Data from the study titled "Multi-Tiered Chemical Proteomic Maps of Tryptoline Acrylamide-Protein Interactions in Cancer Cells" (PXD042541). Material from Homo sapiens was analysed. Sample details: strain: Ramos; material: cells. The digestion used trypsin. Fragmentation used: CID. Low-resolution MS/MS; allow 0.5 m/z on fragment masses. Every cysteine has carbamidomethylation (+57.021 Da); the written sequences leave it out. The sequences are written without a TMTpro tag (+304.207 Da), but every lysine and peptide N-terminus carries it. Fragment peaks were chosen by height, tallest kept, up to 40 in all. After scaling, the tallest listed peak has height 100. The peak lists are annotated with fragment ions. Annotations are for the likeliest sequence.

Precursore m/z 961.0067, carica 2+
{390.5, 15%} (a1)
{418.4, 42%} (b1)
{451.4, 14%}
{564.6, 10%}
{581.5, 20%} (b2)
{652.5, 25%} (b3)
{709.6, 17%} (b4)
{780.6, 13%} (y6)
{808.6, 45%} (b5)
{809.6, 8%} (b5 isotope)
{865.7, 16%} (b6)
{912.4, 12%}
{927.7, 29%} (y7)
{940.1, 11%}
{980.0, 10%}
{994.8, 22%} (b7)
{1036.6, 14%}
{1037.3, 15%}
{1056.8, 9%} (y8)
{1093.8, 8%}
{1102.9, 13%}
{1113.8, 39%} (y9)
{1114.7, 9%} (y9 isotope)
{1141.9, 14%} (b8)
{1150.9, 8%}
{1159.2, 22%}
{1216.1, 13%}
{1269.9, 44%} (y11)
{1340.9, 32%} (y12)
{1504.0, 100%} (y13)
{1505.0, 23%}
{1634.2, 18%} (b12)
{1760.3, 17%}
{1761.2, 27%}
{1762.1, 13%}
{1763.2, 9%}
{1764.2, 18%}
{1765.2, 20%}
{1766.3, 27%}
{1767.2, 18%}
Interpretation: IYAGVGEFSFEEIR
Chance of being right: 99%
Modifications: only the fixed ones
Explained intensity: 62%
Backbone bonds with an ion: 9 of 13
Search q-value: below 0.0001
Taxon: Homo sapiens
Residues the ladder does not order: S9-E12, I13-R14